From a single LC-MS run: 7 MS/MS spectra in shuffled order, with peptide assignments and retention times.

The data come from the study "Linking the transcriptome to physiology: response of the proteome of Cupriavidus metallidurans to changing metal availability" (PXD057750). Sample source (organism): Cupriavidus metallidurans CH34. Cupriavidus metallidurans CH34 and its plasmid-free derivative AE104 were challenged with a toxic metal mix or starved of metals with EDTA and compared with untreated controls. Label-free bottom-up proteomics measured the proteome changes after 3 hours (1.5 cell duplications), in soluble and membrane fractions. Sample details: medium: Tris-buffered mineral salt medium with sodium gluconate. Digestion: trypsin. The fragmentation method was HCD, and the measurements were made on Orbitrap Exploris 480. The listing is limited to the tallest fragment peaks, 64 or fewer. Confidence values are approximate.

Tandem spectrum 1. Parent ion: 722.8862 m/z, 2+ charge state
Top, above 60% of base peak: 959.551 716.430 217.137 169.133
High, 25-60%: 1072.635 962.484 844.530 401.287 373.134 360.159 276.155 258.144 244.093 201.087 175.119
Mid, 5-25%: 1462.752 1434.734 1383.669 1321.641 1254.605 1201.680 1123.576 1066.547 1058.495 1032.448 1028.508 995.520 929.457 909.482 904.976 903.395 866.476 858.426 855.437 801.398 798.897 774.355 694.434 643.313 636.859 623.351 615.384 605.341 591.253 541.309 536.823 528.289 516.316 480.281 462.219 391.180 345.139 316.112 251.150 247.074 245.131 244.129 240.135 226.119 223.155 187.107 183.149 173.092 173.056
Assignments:
- y1, 175.119
- y3, 401.287
- y4, 516.316
- y5, 615.384
- y6, 716.430
- y7, 844.530
- y8, 959.551
- y8²⁺, 480.281
- y9, 1072.635
- y9²⁺, 536.823
- y10, 1201.680
- y11²⁺, 636.859
- b2, 173.056
- b3, 244.093
- b4, 373.134
- b9, 929.457
- a4, 345.139
- internal DAE, 316.112
Peptide matches: {"GDAEIDKTVDILR": "very high, 99%"}
RT: 94.5 min

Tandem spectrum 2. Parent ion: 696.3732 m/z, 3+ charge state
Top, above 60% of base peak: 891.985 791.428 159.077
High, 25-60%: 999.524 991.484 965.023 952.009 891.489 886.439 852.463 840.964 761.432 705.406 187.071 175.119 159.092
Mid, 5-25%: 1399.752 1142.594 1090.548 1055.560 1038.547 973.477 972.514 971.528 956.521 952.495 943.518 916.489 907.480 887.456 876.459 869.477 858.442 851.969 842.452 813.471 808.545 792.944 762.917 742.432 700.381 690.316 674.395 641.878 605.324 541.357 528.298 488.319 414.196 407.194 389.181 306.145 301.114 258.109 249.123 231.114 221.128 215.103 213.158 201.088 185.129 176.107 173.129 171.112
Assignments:
- y1, 175.119
- y4, 541.357
- y12²⁺, 705.406
- y13²⁺, 762.917
- y14²⁺, 791.428
- y15²⁺, 840.964
- y16²⁺, 891.489
- y17²⁺, 965.023
- b2, 159.077
- b3, 306.145
- b4, 407.194
- y8-NH3, 852.463
- y9-NH3, 1038.547
- b4-H2O, 389.181
- internal AE, 201.088
- internal FT-CO, 221.128
- internal FT-H2O, 231.114
- internal FT, 249.123
- internal GDQ, 301.114
- internal GDQL, 414.196
- immonium W, 159.092
- y16²⁺ 13C, 891.985
Peptide matches: {"SAFTVGDQLLWGAAEPLRR": "very high, 99%"}
RT: 123.1 min

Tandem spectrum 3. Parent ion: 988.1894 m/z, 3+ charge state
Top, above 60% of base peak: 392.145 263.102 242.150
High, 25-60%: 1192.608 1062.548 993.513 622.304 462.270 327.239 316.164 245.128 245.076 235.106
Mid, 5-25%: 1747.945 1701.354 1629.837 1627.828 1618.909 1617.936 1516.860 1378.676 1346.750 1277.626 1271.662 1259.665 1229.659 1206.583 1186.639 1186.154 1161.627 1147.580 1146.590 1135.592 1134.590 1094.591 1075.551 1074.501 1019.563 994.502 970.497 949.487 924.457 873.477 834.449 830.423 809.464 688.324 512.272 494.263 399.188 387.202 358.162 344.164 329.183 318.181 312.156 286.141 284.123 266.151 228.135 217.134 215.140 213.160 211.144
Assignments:
- y4, 462.270
- y5, 622.304
- y7, 834.449
- y8, 949.487
- y9, 1062.548
- y10, 1161.627
- y11, 1346.750
- y13, 1516.860
- y14, 1617.936
- y14²⁺, 809.464
- y21²⁺, 1186.154
- y22²⁺, 1229.659
- b2, 263.102
- b3, 392.145
- a2, 235.106
- internal PFA, 316.164
- internal DEL, 358.162
- internal PSVD, 399.188
- internal PSVDL, 512.272
Peptide matches: {"FDELSPSVDLLETGIK[+57.0215]VIDLVC[+57.0215]PFAK": "high, 90%"}
RT: 173.6 min

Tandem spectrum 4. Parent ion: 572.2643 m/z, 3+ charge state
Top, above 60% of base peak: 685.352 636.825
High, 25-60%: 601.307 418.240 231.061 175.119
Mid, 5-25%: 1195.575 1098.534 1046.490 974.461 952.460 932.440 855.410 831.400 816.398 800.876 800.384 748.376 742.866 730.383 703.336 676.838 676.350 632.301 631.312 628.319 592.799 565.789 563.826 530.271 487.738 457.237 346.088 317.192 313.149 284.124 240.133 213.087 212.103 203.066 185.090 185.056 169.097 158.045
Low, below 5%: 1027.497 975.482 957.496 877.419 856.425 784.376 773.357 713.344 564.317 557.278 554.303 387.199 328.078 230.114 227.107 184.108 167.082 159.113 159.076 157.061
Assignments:
- y1, 175.119
- y3, 418.240
- y6, 816.398
- y8²⁺, 530.271
- y9²⁺, 565.789
- y10²⁺, 601.307
- y11²⁺, 636.825
- y12²⁺, 685.352
- y12³⁺, 457.237
- y13²⁺, 742.866
- y14²⁺, 800.384
- b2, 231.061
- b3, 346.088
- y9-NH3²⁺, 557.278
- y10-NH3²⁺, 592.799
- y12-H2O²⁺, 676.350
- y12-NH3²⁺, 676.838
- b3-H2O, 328.078
- a2, 203.066
- internal AS, 159.076
- internal PA, 169.097
- internal DP-CO, 185.090
- internal AAS-H2O, 212.103
- internal DP, 213.087
- internal AAS, 230.114
- internal PAA, 240.133
- internal DPA, 284.124
- internal PAAASR, 554.303
Peptide matches: {"N[+0.9840]DDPAAASRPWDKDR": "very high, 98%"}
RT: 34.6 min

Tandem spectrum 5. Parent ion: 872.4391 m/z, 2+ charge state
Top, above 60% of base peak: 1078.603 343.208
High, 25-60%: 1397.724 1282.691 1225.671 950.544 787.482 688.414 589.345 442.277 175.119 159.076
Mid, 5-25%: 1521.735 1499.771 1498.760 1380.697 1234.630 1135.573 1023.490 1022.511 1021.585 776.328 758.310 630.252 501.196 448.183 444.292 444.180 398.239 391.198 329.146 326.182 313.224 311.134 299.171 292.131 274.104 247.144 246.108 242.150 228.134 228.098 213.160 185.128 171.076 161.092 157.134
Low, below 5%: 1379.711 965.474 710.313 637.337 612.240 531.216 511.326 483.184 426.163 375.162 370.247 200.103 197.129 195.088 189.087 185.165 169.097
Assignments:
- y1, 175.119
- y3, 343.208
- y4, 442.277
- y5, 589.345
- y6, 688.414
- y7, 787.482
- y8, 950.544
- y9, 1021.585
- y10, 1078.603
- y11, 1225.671
- y12, 1282.691
- y13, 1397.724
- y14, 1498.760
- b2, 159.076
- b3, 246.108
- y3-NH3, 326.182
- y13-NH3, 1380.697
- b3-H2O, 228.098
- b4-H2O, 329.146
- b6-H2O, 501.196
- internal ST-CO, 161.092
- internal PA, 169.097
- internal ST-H2O, 171.076
- internal ST, 189.087
- internal VP, 197.129
- internal VF, 247.144
- internal TN[+0.9840]G, 274.104
- internal GAY, 292.131
- internal GAYV, 391.198
- y14 13C, 1499.771
Peptide matches: {"TGSTN[+0.9840]GFGAYVVFVPAR": "very high, 99%"}
RT: 115.1 min

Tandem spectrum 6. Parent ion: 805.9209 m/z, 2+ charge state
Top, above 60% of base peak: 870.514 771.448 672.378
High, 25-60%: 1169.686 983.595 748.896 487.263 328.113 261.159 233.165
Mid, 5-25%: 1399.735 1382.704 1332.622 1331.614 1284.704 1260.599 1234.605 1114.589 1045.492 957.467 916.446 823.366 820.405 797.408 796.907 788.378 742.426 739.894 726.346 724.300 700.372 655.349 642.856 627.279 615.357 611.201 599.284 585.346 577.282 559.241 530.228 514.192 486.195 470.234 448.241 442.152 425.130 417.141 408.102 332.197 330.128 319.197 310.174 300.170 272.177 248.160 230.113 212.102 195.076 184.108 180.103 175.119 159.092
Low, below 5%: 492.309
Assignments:
- y1, 175.119
- y4, 487.263
- y5, 615.357
- y6, 672.378
- y7, 771.448
- y8, 870.514
- y9, 983.595
- y9²⁺, 492.309
- y10, 1169.686
- y10²⁺, 585.346
- y11, 1284.704
- y11²⁺, 642.856
- y12, 1399.735
- y12²⁺, 700.372
- y13²⁺, 748.896
- b2, 212.102
- b4, 442.152
- y4-NH3, 470.234
- y6-NH3, 655.349
- y12-NH3, 1382.704
- y13-H2O²⁺, 739.894
- b2-NH3, 195.076
- b4-NH3, 425.130
- b6-NH3, 724.300
- b7-NH3, 823.366
- a2, 184.108
- precursor-H2O²⁺, 796.907
- precursor-NH3²⁺, 797.408
- internal WI-CO, 272.177
- internal WI, 300.170
- internal PN[+0.9840]D, 328.113
- internal N[+0.9840]DW, 417.141
- internal PN[+0.9840]DW, 514.192
- internal N[+0.9840]DWI, 530.228
- internal PN[+0.9840]DWI, 627.279
- internal PN[+0.9840]DWIV, 726.346
- immonium W, 159.092
Peptide matches: {"NPN[+0.9840]DWIVVGKPQSR": "very high, 99%"}
RT: 60.6 min

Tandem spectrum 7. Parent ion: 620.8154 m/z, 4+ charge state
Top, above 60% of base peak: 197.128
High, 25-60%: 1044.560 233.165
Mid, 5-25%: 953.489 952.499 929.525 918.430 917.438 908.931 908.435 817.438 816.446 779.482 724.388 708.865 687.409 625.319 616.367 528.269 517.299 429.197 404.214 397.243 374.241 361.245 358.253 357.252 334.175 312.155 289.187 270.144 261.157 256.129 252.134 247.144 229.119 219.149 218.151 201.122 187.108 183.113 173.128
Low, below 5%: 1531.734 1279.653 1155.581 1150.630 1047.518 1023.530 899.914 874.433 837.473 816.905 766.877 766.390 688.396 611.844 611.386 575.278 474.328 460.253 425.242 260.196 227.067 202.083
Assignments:
- y2, 260.196
- y3, 361.245
- y4, 474.328
- y5, 611.386
- y7, 779.482
- y10, 1150.630
- y11, 1279.653
- y12²⁺, 708.865
- y13, 1531.734
- y13²⁺, 766.390
- y14²⁺, 816.905
- y16²⁺, 917.438
- y18²⁺, 1047.518
- b2, 201.122
- b16²⁺, 899.914
- y16-H2O²⁺, 908.435
- y16-NH3²⁺, 908.931
- b2-H2O, 183.113
- b3-H2O, 270.144
- a2, 173.128
- internal SVF, 334.175
Peptide matches: {"LSSVFISNTN[+0.9840]HEENQPAHLTLK": "high, 90%", "LSSVFISN[+0.9840]TNHEENQPAHLTLK": "very low, 5%"}
RT: 75.6 min